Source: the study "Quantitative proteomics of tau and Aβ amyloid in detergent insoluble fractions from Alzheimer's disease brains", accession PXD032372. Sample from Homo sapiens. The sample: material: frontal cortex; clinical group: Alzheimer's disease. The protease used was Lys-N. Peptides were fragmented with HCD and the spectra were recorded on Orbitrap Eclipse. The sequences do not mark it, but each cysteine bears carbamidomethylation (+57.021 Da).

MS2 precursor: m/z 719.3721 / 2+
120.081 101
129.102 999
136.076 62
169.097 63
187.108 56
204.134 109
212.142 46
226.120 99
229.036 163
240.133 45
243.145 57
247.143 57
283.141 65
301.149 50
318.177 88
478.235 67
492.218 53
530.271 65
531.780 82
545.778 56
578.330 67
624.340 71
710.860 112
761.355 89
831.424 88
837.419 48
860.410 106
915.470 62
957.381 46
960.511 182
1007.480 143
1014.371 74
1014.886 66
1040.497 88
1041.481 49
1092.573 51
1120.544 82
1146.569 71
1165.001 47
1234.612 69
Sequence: KYGEPGEVFINKG - high
Mods: none | Formula: C66H100N16O20 | Share of listed intensity explained: 34% | Bonds covered: 7 of 12 | Organism: Homo sapiens | Observed mass: 1436.730 Da | Stretches of unproven order: K1-Y2, G3-E4, P5-E7, K12-G13
Marked peaks:
mz,ion
204.134,y2
318.177,y3
578.330,y5
960.511,y9
1146.569,y11
478.235,b4
761.355,b7
860.410,b8
1007.480,b9
1234.612,b11
187.108,y2-NH3
301.149,y3-NH3
710.860,precursor-NH3^2
120.081,immonium F
136.076,immonium Y